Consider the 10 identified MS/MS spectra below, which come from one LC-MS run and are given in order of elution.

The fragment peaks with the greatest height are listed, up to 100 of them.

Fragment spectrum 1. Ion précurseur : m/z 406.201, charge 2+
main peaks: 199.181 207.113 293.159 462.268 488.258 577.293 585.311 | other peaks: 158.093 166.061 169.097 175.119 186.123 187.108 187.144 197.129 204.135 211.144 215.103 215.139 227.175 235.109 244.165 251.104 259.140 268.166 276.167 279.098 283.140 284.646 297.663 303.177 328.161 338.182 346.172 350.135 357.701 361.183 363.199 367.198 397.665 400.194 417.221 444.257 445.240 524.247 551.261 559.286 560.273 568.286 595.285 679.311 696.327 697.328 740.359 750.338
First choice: AYDVSTR
Probability: 99%
Labelled peaks:
y1 175.119
y2 276.167
y3 363.199
y4 462.268
y5 577.293
y6 740.359
b2 235.109
b3 350.135
y1-NH3 158.093
y2-NH3 259.140
y3-NH3 346.172
y4-H2O 444.257
y4-NH3 445.240
y5-H2O 559.286
y5-NH3 560.273
a2 207.113
internal VS-H2O 169.097
internal VS 187.108
internal DV 215.103
internal YD-CO 251.104
internal YD 279.098
Probable second peptide in the scan: ITAYADR (2+), giving b2 215.139, y3 361.183, y4 524.247, y5 595.285, y6 696.327

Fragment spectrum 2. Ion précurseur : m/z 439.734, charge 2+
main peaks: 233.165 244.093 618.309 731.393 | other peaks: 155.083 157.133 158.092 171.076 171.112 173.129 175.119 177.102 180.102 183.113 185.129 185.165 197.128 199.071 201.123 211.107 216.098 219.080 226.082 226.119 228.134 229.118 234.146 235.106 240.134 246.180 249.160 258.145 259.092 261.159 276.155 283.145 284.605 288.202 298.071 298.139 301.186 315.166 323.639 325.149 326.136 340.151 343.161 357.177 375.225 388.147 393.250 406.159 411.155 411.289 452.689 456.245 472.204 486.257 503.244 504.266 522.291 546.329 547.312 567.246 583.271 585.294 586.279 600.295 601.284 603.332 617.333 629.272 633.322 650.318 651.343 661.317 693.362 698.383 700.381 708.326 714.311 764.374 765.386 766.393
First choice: FLNEVEK
Probability: 99%
Labelled peaks:
y2 276.155
y3 375.225
y4 504.266
y5 618.309
y6 731.393
b2 261.159
y2-H2O 258.145
y4-H2O 486.257
y5-H2O 600.295
y5-NH3 601.284
a2 233.165
internal EV-CO 201.123
internal EV-H2O 211.107
internal NE-CO 216.098
internal NE-H2O 226.082
internal LN 228.134
internal EV 229.118
internal NE 244.093
internal NEV-H2O 325.149
internal NEV 343.161
internal LNE 357.177
internal LNEV 456.245
internal NEVE 472.204

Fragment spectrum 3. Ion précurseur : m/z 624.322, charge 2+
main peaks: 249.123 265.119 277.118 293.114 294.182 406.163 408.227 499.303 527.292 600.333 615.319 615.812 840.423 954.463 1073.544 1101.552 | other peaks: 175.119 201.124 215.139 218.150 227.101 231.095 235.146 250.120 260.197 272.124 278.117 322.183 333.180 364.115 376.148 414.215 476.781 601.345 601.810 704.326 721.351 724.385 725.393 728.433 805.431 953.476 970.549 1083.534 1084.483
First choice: REQLPTDNFK
Probability: 99%
Labelled peaks:
y2 294.182
y3 408.227
y6 721.351
b3 414.215
b4 527.292
b6 725.393
b7 840.423
b8 954.463
b9 1101.552
y6-NH3 704.326
y9-H2O 1073.544
b9-H2O 1083.534
a4 499.303
precursor-H2O(2+) 615.319
precursor-NH3(2+) 615.812

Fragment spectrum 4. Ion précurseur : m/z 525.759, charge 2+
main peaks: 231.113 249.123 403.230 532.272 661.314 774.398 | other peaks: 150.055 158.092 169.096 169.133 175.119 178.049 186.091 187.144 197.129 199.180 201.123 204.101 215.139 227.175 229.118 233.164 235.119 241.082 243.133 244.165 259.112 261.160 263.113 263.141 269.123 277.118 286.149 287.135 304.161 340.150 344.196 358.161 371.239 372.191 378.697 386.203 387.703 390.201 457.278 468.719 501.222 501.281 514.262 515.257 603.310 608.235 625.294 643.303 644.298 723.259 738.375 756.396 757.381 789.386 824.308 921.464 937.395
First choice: EFLEEVER
Probability: 99%
Labelled peaks:
y1 175.119
y2 304.161
y3 403.230
y4 532.272
y5 661.314
y6 774.398
y6(2+) 387.703
y7 921.464
b2 277.118
b3 390.201
y1-NH3 158.092
y2-H2O 286.149
y2-NH3 287.135
y3-NH3 386.203
y4-H2O 514.262
y5-H2O 643.303
y6-H2O(2+) 378.697
b3-H2O 372.191
a2 249.123
internal EV-CO 201.123
internal LE-CO 215.139
internal EV 229.118
internal FL-CO 233.164
internal LE 243.133
internal FL 261.160
internal EEV-H2O 340.150
internal EEV 358.161

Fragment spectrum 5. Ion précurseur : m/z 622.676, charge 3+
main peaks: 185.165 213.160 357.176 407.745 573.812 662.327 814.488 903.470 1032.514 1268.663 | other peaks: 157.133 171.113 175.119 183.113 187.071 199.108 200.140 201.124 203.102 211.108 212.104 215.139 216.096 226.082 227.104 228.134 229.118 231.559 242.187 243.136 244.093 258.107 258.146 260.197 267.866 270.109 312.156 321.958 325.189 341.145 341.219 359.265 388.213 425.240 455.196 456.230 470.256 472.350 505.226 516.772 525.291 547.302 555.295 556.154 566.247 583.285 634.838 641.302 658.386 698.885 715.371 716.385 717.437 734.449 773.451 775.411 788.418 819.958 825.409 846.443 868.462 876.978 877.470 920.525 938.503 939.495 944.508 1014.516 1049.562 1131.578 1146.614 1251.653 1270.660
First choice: INEIKPGDANPNMLVIK
Probability: 99%
Labelled peaks:
y2 260.197
y3 359.265
y4 472.350
y6 717.437
y7 814.488
y7(2+) 407.745
y12 1268.663
y12(2+) 634.838
y13(2+) 698.885
y15(2+) 819.958
y16(2+) 876.978
b2 228.134
b3 357.176
b4 470.256
b9 938.503
y2-H2O 242.187
y12-NH3 1251.653
y16-NH3(2+) 868.462
b2-NH3 211.108
b11-H2O 1131.578
a2 200.140
internal GDA 244.093
internal PGD 270.109
internal PGDA 341.145
internal PNML 456.230
internal PNMLV 555.295

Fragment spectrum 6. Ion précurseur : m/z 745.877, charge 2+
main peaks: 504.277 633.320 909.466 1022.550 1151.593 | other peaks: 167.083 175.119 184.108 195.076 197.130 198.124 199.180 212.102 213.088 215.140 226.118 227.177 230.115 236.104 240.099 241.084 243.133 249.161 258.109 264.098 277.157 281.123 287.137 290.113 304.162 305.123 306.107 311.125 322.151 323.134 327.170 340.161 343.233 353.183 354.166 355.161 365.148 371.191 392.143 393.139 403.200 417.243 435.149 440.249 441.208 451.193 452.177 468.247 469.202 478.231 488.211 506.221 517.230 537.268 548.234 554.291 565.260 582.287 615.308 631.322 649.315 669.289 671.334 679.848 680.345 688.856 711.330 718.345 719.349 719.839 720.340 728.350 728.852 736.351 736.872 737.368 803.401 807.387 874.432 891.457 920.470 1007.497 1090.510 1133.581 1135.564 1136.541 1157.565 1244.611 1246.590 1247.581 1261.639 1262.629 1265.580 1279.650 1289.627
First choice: NPQEIYLESLER
Probability: 99%
Labelled peaks:
y1 175.119
y2 304.162
y3 417.243
y4 504.277
y5 633.320
y7 909.466
y8 1022.550
y9 1151.593
y10 1279.650
y11(2+) 688.856
b2 212.102
b3 340.161
b4 469.202
b5 582.287
y2-NH3 287.137
y5-H2O 615.308
y7-H2O 891.457
y9-H2O 1133.581
y10-H2O 1261.639
y10-NH3 1262.629
y10-H2O(2+) 631.322
y11-H2O(2+) 679.848
y11-NH3(2+) 680.345
b2-NH3 195.076
b3-H2O 322.151
b3-NH3 323.134
b4-H2O 451.193
b4-NH3 452.177
b5-NH3 565.260
a2 184.108
a4 441.208
a5 554.291
precursor-H2O(2+) 736.872
precursor-NH3(2+) 737.368
internal PQ-CO 198.124
internal EI-CO 215.140
internal PQ 226.118
internal QE-CO 230.115
internal QE-H2O 240.099
internal EI 243.133
internal IY-CO 249.161
internal QE 258.109
internal IY 277.157
internal QEI-H2O 353.183
internal PQE 355.161
internal QEI 371.191
internal PQEI 468.247
Probable second peptide in the scan: LLEESIASPEEFK (2+), giving b2 227.177, y5 649.315, y6 736.351, y7 807.387, y8 920.470, y9 1007.497, y10 1136.541, y11 1265.580

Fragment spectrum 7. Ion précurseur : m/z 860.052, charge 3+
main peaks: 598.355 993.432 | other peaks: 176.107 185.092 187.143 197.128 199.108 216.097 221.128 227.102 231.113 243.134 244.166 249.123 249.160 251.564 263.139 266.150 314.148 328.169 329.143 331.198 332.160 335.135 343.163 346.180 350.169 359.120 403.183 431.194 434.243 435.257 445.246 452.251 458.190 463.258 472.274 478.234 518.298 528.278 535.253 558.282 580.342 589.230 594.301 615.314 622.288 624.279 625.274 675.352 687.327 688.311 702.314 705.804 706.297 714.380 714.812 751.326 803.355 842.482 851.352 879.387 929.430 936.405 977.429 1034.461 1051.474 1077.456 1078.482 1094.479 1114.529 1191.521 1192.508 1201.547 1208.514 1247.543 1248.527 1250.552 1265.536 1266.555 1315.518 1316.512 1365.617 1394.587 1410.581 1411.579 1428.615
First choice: FTTIMVDNEVYGNTGGQESGM(+15.99)SPK
Probability: 99%
Labelled peaks:
y2 244.166
y3 331.198
y4 478.234
y5 535.253
y6 622.288
y7 751.326
y8 879.387
y9 936.405
y10 993.432
y11 1094.479
y12 1208.514
y13 1265.536
y14 1428.615
y14(2+) 714.812
b2 249.123
b3 350.169
b4 463.258
b5 594.301
b9 1051.474
y7-CH4SO 687.327
y8-H2O(2+) 431.194
y10-CH4SO 929.430
y11-NH3 1077.456
y13-CH4SO 1201.547
y13-H2O 1247.543
y13-NH3 1248.527
y13-H2O(2+) 624.279
y14-H2O 1410.581
y14-NH3 1411.579
y14-H2O(2+) 705.804
y14-NH3(2+) 706.297
b2-H2O 231.113
b3-H2O 332.160
b4-H2O 445.246
b6-H2O 675.352
b9-NH3 1034.461
a2 221.128
a4 435.257
internal SP 185.092
internal NT 216.097
internal VY 263.139
internal TIM-H2O 328.169
internal VDN 329.143
internal YGN 335.135
internal NEV 343.163
internal TIM 346.180
internal DNE 359.120
internal VDNE 458.190

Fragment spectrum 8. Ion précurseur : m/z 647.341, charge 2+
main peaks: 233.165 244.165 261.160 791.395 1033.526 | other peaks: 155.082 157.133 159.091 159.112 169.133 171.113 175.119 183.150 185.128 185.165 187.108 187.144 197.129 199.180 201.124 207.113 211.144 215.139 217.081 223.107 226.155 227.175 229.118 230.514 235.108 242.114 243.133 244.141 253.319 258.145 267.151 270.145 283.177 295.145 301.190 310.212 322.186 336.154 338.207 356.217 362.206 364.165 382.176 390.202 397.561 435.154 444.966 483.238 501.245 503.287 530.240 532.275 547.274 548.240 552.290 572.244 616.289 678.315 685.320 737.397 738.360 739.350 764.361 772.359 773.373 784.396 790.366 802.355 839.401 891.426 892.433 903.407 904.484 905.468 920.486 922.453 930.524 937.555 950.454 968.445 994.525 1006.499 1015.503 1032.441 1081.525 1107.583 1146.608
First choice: FIEILMSTDPK
Probability: 99%
Labelled peaks:
y2 244.165
y5 547.274
y6 678.315
y7 791.395
y8 904.484
y9 1033.526
y10 1146.608
b2 261.160
b3 390.202
b4 503.287
y2-H2O 226.155
y5-NH3 530.240
y9-H2O 1015.503
a2 233.165
a3 362.206
internal IL-CO 199.180
internal IE-CO 215.139
internal TD 217.081
internal IL 227.175
internal IE 243.133
internal IEI-H2O 338.207
internal IEI 356.217
internal MSTD 435.154

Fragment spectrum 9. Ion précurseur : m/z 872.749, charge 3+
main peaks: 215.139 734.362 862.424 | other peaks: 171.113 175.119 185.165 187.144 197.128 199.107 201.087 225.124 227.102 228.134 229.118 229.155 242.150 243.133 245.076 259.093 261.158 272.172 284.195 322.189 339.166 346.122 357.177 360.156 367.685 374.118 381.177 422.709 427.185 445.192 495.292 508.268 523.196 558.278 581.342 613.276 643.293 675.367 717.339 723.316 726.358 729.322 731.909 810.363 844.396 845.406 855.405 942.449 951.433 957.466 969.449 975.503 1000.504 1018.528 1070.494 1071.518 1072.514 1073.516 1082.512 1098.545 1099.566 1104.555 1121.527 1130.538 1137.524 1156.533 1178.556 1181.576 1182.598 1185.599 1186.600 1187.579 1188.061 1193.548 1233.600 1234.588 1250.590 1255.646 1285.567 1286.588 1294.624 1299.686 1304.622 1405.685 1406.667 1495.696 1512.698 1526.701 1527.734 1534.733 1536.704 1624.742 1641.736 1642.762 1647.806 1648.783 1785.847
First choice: ELNPNTYHIETAEELQPEWFR
Probability: 99%
Labelled peaks:
y1 175.119
y2 322.189
y3 508.268
y5 734.362
y5(2+) 367.685
y6 862.424
y7 975.503
y8 1104.555
y9 1233.600
y10 1304.622
y11 1405.685
y12 1534.733
y13 1647.806
y18(2+) 1130.538
y19(2+) 1187.579
b2 243.133
b3 357.177
b8 969.449
b9 1082.512
b13 1512.698
b14 1641.736
y5-NH3 717.339
y6-H2O 844.396
y6-NH3 845.406
y6-H2O(2+) 422.709
y17-NH3(2+) 1073.516
y18-H2O(2+) 1121.527
y19-H2O(2+) 1178.556
b2-H2O 225.124
b3-H2O 339.166
b8-H2O 951.433
b10-H2O 1193.548
b11-H2O 1294.624
b13-NH3 1495.696
b14-NH3 1624.742
a2 215.139
internal PE-CO 199.107
internal AE 201.087
internal PE 227.102
internal LN 228.134
internal LQ 242.150
internal EE 259.093
internal PNTYH 613.276
internal PNTYHI 726.358

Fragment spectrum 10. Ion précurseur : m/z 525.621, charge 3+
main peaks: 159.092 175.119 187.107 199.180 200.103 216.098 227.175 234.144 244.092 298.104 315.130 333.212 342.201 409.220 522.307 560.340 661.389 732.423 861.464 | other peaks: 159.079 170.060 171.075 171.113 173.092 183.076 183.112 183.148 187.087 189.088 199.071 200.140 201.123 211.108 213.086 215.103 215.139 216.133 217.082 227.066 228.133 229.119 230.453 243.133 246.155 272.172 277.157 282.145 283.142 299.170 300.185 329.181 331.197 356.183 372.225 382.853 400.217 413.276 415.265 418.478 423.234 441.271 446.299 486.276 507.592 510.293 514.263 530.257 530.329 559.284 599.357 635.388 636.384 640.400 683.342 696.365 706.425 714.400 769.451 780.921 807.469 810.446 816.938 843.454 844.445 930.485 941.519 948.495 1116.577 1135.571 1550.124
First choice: IIDVWSEATNLVSK
Probability: 99%
Labelled peaks:
y2 234.144
y3 333.212
y4 446.299
y5 560.340
y6 661.389
y6(2+) 331.197
y7 732.423
y8 861.464
y9 948.495
b2 227.175
b3 342.201
b4 441.271
y2-H2O 216.133
y4-NH3(2+) 215.139
y8-H2O 843.454
y8-NH3 844.445
y9-H2O 930.485
y10-H2O 1116.577
y10-NH3(2+) 559.284
b6-H2O 696.365
a2 199.180
a4 413.276
internal AT 173.092
internal VS 187.107
internal SE-CO 189.088
internal SE-H2O 199.071
internal NL-CO 200.140
internal ID-CO 201.123
internal DV 215.103
internal TN 216.098
internal SE 217.082
internal NL 228.133
internal ID 229.119
internal TNL 329.181
internal ATNL 400.217
internal IDVW 514.263
imm(W) 159.092

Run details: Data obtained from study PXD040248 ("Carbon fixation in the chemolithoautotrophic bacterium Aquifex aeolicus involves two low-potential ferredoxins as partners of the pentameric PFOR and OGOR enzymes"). Derived from Aquifex aeolicus. Recorded for this sample: strain: VF5; material: cells; medium: SME mineral medium with thiosulfate under H2/CO2; time: late exponential phase; extract: total protein extract (5% SDS), S-Trap digestion. Proteins were subjected to digestion with trypsin. Acquisition: HCD on Q Exactive.